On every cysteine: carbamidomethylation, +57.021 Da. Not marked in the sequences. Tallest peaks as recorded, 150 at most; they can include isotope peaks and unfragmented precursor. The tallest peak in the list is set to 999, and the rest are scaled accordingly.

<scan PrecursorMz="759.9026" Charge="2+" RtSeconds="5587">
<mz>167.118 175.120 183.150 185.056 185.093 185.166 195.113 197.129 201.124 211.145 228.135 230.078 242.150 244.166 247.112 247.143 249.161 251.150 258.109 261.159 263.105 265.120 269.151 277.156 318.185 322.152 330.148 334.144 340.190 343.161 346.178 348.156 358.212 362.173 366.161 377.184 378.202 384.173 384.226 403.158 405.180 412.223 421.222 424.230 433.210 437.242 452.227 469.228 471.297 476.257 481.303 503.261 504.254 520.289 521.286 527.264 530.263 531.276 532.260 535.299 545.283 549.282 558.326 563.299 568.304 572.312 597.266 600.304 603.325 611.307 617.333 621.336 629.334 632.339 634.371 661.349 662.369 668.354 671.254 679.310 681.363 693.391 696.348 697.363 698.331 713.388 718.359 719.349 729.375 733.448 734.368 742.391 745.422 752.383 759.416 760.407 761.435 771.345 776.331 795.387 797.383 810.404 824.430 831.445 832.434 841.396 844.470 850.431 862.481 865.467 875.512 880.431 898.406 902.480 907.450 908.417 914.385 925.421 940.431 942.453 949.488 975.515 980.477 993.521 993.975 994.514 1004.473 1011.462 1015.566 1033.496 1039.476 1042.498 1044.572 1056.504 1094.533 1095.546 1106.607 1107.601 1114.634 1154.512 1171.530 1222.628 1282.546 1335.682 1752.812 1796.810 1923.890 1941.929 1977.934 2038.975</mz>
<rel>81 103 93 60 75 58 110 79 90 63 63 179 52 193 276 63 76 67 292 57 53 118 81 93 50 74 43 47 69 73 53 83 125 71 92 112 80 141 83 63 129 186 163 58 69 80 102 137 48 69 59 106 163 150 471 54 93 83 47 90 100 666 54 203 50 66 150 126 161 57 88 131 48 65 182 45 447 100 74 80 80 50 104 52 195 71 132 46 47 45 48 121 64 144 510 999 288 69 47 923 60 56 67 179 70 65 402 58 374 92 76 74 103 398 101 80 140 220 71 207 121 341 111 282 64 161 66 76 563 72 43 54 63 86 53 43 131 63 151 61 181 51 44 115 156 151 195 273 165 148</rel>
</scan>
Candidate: AADFVIAICSLNPK
Match confidence: high, 99%
Other contenders: n/a
Modifications: only the fixed ones; Calculated monoisotopic mass: 1517.7912 Da; Share of listed intensity explained: 13%; Bonds covered: 10 of 13; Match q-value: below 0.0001; Source protein: Glyoxylate reductase/hydroxypyruvate reductase (g.21840, A0A1B6G5C5); Residues: 71-84; Neutral mass: 1517.791 Da; Residues whose order the peaks leave open: A1-D3, P13-K14
Peaks accounted for:
| m/z | ion |
|---|---|
| 244.166 | y2 |
| 258.109 | b3 |
| 358.212 | y3 |
| 377.184 | a4 |
| 405.180 | b4 |
| 471.297 | y4 |
| 476.257 | a5 |
| 504.254 | b5 |
| 558.326 | y5 |
| 617.333 | b6 |
| 718.359 | y6 |
| 831.445 | y7 |
| 902.480 | y8 |
| 1015.566 | y9 |
| 1114.634 | y10 |

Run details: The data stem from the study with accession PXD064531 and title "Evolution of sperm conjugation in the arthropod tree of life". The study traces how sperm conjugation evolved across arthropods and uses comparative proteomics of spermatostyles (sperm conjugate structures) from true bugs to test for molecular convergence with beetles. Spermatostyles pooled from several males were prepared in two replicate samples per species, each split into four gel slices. Conditions of this sample: organism: Cuerna striata; material: spermatostyles (pooled from several males); extract: SDS-PAGE gel slice, in-gel tryptic digest; fraction: gel slice 3. The peptides result from digestion with trypsin. The mass spectrometer was Orbitrap Fusion Lumos.